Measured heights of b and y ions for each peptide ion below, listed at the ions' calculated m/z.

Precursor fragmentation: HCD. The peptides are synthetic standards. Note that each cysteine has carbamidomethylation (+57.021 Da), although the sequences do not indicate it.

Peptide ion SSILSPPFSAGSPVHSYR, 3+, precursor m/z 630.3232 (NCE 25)
(701.349 m/z, 999) = y13(2+)
(744.865 m/z, 518) = y14(2+)
(801.407 m/z, 173) = y15(2+)
(288.155 m/z, 142) = b3
(652.823 m/z, 83) = y12(2+)
(1304.638 m/z, 53) = y12
(401.239 m/z, 48) = b4
(488.271 m/z, 37) = b5
(902.448 m/z, 34) = y8
(758.394 m/z, 29) = y6
(175.071 m/z, 24) = b2
(1060.517 m/z, 22) = y10
(857.949 m/z, 21) = y16(2+)
(562.273 m/z, 17) = y4
(973.485 m/z, 16) = y9
(845.426 m/z, 13) = y7
(425.214 m/z, 7) = y3
(1207.585 m/z, 6) = y11
(604.296 m/z, 6) = y11(2+)
(379.701 m/z, 5) = y6(2+)
(487.246 m/z, 5) = y9(2+)
(175.119 m/z, 4) = y1

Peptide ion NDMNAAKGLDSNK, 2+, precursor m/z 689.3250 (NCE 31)
(230.077 m/z, 999) = b2
(633.320 m/z, 930) = y6
(574.790 m/z, 692) = y11(2+)
(832.452 m/z, 637) = y8
(1017.532 m/z, 621) = y10
(348.188 m/z, 570) = y3
(903.489 m/z, 529) = y9
(361.118 m/z, 497) = b3
(761.415 m/z, 455) = y7
(546.198 m/z, 327) = b5
(632.304 m/z, 275) = y12(2+)
(1030.462 m/z, 261) = b10
(463.215 m/z, 247) = y4
(147.113 m/z, 234) = y1
(1148.573 m/z, 195) = y11
(509.270 m/z, 190) = y10(2+)
(261.156 m/z, 186) = y2
(475.161 m/z, 181) = b4
(617.235 m/z, 120) = b6
(576.299 m/z, 94) = y5
(1231.537 m/z, 79) = b12
(915.435 m/z, 75) = b9
(802.351 m/z, 60) = b8
(452.248 m/z, 48) = y9(2+)
(1117.494 m/z, 42) = b11
(745.330 m/z, 33) = b7
(1263.600 m/z, 19) = y12
(373.169 m/z, 13) = b7(2+)

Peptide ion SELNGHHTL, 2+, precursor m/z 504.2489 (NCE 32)
(217.082 m/z, 999) = b2
(678.332 m/z, 430) = y6
(791.416 m/z, 399) = y7
(370.208 m/z, 272) = y3
(564.289 m/z, 164) = y5
(396.212 m/z, 122) = y7(2+)
(233.150 m/z, 108) = y2
(132.102 m/z, 97) = y1
(507.267 m/z, 87) = y4
(330.166 m/z, 85) = b3
(339.670 m/z, 80) = y6(2+)
(775.348 m/z, 42) = b7
(460.733 m/z, 38) = y8(2+)
(638.289 m/z, 34) = b6
(438.702 m/z, 25) = b8(2+)
(388.178 m/z, 23) = b7(2+)

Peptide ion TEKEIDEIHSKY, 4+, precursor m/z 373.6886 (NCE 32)
(534.267 m/z, 999) = y4
(182.081 m/z, 657) = y1
(397.208 m/z, 582) = y3
(267.637 m/z, 580) = y4(2+)
(891.421 m/z, 383) = y7
(310.176 m/z, 368) = y2
(446.214 m/z, 317) = y7(2+)
(488.235 m/z, 229) = b4
(647.351 m/z, 190) = y5
(324.179 m/z, 169) = y5(2+)
(231.098 m/z, 99) = b2
(502.756 m/z, 86) = y8(2+)
(776.394 m/z, 82) = y6
(388.701 m/z, 77) = y6(2+)
(421.219 m/z, 65) = y10(3+)
(359.193 m/z, 57) = b3
(199.108 m/z, 56) = y3(2+)
(716.346 m/z, 38) = b6
(567.277 m/z, 31) = y9(2+)

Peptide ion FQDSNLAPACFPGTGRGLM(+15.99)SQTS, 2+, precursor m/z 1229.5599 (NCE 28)
(1682.762 m/z, 999) = y16
(1207.574 m/z, 730) = y12
(776.357 m/z, 456) = b7
(705.320 m/z, 365) = b6
(276.134 m/z, 341) = b2
(391.161 m/z, 302) = b3
(1753.800 m/z, 203) = y17
(1354.642 m/z, 169) = y13
(841.885 m/z, 163) = y16(2+)
(592.236 m/z, 135) = b5
(478.193 m/z, 130) = b4
(952.452 m/z, 128) = y9
(1514.673 m/z, 119) = y14
(1110.521 m/z, 72) = y11
(944.447 m/z, 63) = b9
(877.403 m/z, 55) = y17(2+)
(1053.499 m/z, 53) = y10
(1585.710 m/z, 51) = y15
(569.224 m/z, 46) = y5
(604.290 m/z, 36) = y12(2+)
(1104.478 m/z, 34) = b10
(1251.546 m/z, 34) = b11
(945.452 m/z, 30) = b18(2+)
(895.430 m/z, 29) = y8
(1866.884 m/z, 26) = y18
(873.410 m/z, 24) = b8
(739.329 m/z, 24) = y7
(1348.599 m/z, 19) = b12
(933.945 m/z, 16) = y18(2+)
(335.156 m/z, 15) = y3
(207.098 m/z, 14) = y2
(1889.896 m/z, 12) = b18
(682.308 m/z, 12) = y6
(422.188 m/z, 12) = y4
(1719.791 m/z, 11) = b16

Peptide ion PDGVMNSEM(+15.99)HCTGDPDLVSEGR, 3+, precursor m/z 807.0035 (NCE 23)
(774.282 m/z, 999) = b14(2+)
(872.447 m/z, 887) = y8
(1025.917 m/z, 442) = y18(2+)
(213.087 m/z, 405) = b2
(369.177 m/z, 386) = b4
(1161.475 m/z, 357) = y21(2+)
(1103.962 m/z, 304) = y20(2+)
(270.108 m/z, 293) = b3
(448.215 m/z, 274) = y4
(903.375 m/z, 273) = y16(2+)
(795.338 m/z, 261) = y14(2+)
(500.217 m/z, 226) = b5
(1145.543 m/z, 226) = y11
(436.727 m/z, 191) = y8(2+)
(721.820 m/z, 177) = y13(2+)
(688.257 m/z, 147) = b12(2+)
(232.140 m/z, 137) = y2
(547.283 m/z, 88) = y5

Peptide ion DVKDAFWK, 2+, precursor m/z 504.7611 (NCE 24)
(447.248 m/z, 999) = y7(2+)
(397.713 m/z, 506) = y6(2+)
(794.420 m/z, 380) = y6
(666.325 m/z, 315) = y5
(147.113 m/z, 144) = y1
(215.103 m/z, 109) = b2
(551.298 m/z, 103) = y4
(333.192 m/z, 86) = y2
(458.225 m/z, 72) = b4
(676.330 m/z, 71) = b6
(862.409 m/z, 56) = b7
(480.261 m/z, 38) = y3
(529.262 m/z, 26) = b5
(343.198 m/z, 16) = b3
(893.488 m/z, 5) = y7
(431.708 m/z, 4) = b7(2+)